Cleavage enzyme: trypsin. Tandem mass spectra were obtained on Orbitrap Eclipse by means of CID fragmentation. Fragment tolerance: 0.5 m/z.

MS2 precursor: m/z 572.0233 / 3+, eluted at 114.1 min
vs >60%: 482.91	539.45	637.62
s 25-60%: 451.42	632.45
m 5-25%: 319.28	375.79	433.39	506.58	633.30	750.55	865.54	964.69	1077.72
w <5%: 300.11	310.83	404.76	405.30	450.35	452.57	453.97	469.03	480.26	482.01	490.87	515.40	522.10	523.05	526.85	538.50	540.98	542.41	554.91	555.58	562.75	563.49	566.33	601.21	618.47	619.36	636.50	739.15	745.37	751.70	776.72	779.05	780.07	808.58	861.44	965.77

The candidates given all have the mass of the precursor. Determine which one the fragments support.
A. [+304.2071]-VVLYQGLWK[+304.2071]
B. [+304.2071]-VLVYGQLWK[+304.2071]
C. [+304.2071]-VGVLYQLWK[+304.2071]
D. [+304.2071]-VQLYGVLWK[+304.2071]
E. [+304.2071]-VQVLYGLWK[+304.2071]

[+304.2071]-VQLYGVLWK[+304.2071], choice D. Matched b and y ions: 9 for A, 9 for B, 8 for C, 11 for D and 9 for E.

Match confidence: 99%
Marked peaks: 451.42 [y1], 637.62 [y2], 319.28 [y2(2+)], 750.55 [y3], 375.79 [y3(2+)], 453.97 [y5(2+)], 808.58 [b4], 404.76 [b4(2+)], 865.54 [b5], 964.69 [b6], 482.91 [b6(2+)], 1077.72 [b7], 539.45 [b7(2+)], 632.45 [b8(2+)], 433.39 [y1-18 or b5(2+)], 452.57 [y1 isotope], 751.70 [y3 isotope], 965.77 [b6 isotope]